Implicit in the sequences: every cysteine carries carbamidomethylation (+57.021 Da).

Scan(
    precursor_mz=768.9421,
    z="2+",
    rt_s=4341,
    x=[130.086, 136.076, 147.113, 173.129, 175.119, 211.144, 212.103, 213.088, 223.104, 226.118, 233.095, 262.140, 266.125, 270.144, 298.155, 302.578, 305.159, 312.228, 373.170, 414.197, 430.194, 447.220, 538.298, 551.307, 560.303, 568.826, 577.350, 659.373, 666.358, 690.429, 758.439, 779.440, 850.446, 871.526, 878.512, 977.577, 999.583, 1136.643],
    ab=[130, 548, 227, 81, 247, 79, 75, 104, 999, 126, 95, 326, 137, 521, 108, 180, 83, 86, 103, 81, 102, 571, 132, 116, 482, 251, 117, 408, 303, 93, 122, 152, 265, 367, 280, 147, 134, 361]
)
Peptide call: SSLIHQIVVIGQDK
Conf.: secure
Molecular formula: C68H117N19O21
Theoretical neutral mass: 1535.8671 Da
Intensity explained: 62%
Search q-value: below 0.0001
Measured neutral mass: 1535.870 Da
Order not shown by the fragments: S1-I4, G11-Q12
Annotated peaks: 130.086 [y1-NH3], 147.113 [y1], 262.140 [y2], 266.125 [HQ internal], 270.144 [b3-H2O], 312.228 [IVV internal], 373.170 [y3-NH3], 414.197 [IGQD internal], 430.194 [y4-NH3], 447.220 [y4], 538.298 [b5], 560.303 [y5], 568.826 [y10^2+], 659.373 [y6], 666.358 [b6], 758.439 [y7], 779.440 [b7], 871.526 [y8], 878.512 [b8], 977.577 [b9], 999.583 [y9], 1136.643 [y10]

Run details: Taxon: Cajanus cajan. The sample: material: leaf. Protease for the digest: trypsin. Recorded on Q Exactive HF.